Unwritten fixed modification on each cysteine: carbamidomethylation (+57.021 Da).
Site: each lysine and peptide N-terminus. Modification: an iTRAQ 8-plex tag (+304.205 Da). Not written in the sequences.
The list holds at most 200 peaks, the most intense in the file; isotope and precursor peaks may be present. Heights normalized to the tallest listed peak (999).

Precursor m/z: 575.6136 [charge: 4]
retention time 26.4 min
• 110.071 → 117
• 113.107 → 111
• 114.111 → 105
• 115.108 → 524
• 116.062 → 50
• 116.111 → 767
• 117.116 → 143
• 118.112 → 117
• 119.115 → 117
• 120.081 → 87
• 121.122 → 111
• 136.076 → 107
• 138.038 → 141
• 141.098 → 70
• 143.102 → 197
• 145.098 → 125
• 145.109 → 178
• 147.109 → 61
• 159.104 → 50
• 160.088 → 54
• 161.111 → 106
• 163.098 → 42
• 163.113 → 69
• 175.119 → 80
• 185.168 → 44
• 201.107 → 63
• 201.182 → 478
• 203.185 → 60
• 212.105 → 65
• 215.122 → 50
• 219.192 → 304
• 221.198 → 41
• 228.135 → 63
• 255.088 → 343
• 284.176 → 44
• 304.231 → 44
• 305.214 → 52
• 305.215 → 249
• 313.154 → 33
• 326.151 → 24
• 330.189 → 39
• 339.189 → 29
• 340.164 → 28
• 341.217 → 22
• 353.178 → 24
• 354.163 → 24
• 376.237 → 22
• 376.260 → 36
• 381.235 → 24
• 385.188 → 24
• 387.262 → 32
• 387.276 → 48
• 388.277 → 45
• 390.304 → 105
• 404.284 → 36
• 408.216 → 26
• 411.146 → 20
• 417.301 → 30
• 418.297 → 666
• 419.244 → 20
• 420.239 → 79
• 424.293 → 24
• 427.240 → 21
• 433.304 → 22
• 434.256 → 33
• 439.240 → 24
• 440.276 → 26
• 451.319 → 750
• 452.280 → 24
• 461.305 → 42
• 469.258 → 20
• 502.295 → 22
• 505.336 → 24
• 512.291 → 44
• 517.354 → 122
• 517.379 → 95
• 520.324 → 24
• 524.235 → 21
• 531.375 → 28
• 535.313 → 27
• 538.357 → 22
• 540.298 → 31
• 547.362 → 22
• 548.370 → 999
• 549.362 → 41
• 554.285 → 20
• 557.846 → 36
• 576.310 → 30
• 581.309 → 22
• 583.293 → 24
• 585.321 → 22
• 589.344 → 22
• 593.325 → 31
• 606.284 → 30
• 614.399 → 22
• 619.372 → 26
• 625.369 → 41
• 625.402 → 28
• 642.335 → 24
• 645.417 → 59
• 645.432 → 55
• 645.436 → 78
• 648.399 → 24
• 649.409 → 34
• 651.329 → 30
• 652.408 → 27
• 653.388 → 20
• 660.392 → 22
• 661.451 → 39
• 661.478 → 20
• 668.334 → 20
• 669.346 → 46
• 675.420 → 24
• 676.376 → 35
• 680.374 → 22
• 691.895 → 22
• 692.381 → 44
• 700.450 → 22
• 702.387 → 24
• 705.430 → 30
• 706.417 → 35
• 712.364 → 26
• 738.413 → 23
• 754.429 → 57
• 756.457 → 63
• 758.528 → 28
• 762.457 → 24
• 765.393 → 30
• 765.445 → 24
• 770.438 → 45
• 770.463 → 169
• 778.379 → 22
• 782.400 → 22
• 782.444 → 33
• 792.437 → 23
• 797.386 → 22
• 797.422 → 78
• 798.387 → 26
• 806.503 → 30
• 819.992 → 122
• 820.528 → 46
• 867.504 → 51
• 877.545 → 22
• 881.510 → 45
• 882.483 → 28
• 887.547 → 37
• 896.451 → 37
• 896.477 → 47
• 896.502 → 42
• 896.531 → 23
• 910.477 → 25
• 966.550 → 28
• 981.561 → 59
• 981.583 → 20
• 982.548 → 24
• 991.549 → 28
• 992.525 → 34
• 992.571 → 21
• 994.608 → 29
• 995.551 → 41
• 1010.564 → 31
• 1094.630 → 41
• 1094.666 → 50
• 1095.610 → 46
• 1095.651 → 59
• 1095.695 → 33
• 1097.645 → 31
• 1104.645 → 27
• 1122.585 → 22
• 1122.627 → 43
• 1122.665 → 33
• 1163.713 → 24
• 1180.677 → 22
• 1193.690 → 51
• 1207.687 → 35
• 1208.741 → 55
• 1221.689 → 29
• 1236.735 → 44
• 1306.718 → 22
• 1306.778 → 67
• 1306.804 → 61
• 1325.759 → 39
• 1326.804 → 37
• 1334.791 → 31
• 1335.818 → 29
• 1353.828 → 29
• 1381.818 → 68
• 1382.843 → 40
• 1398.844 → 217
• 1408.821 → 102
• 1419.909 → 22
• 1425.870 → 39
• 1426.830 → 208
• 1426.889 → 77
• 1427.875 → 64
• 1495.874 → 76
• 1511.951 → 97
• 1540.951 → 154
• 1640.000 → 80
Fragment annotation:
113.107,reporter ion
114.111,reporter ion
115.108,reporter ion
116.111,reporter ion
117.116,reporter ion
118.112,reporter ion
119.115,reporter ion
121.122,reporter ion
341.217,int VQI
390.304,a1
418.297,b1
433.304,y1-H2O
439.240,int ARPN
451.319,y1
517.354,b2
548.370,y2
557.846,b7++
645.417,b3
661.451,y3
762.457,y11-H2O++
770.463,b11++
819.992,b12++
887.547,b5
1097.645,b7-NH3
1325.759,b9
1408.821,b10-H2O
1426.830,b10
Putative peptide: IVQIEARPNTLVLPK, probability 99%
Mods: only the fixed ones; Calculated mass: 2298.4249 Da; Bonds covered: 11 of 14; Neutral mass: 2298.425 Da; Order not fixed by the main ion series: I4-E5, A6-R7, P8-N9

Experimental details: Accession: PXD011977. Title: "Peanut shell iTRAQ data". Material from Arachis hypogaea was analysed. Sample details: run type: fraction series; material: shell; extract: high-pH reversed-phase peptide fraction; itraq channels: mixed treatment conditions. The peptides come from proteins digested with trypsin. MS/MS acquired on TripleTOF 5600.